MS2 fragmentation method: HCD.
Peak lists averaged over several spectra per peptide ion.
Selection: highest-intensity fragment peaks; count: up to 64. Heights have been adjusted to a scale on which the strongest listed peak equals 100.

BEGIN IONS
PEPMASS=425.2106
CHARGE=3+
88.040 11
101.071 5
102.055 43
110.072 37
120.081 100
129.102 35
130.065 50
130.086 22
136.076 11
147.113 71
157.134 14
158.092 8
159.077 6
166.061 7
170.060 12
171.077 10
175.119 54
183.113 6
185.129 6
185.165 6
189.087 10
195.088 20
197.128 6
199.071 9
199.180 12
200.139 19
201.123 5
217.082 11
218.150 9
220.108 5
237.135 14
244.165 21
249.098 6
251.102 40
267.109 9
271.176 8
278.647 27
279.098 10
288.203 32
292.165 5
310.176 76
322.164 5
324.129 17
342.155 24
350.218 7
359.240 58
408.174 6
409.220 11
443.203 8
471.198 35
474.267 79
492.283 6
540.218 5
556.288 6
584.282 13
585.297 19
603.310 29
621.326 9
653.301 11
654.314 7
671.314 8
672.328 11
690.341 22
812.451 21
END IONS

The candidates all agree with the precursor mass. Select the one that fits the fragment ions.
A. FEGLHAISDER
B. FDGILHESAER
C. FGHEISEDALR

FGHEISEDALR, labeled C. The matched b and y ions number 3 for A, 1 for B and 10 for C.

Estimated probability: 0.99
Annotated peaks: {"imm D": 88.040, "imm E": 102.055, "imm H": 110.072, "imm F": 120.081, "int AL-CO": 157.134, "y1-NH3+": 158.092, "y1+": 175.119, "int IS-H2O": 183.113, "int AL": 185.129, "int SE-CO": 189.087, "int GH": 195.088, "int SE-H2O": 199.071, "int IS": 201.123, "int SE": 217.082, "int HE-H2O": 249.098, "int HE": 267.109, "y2-NH3+": 271.176, "y2+": 288.203, "int GHE": 324.129, "b3+": 342.155, "y3+": 359.240, "a4+": 443.203, "b4+": 471.198, "y4+": 474.267, "a5+": 556.288, "b5+": 584.282, "y5-H2O+": 585.297, "y5+": 603.310, "b6-H2O+": 653.301, "b6-H2O+ isotope": 654.314, "b6+": 671.314, "y6-H2O+": 672.328, "y6+": 690.341}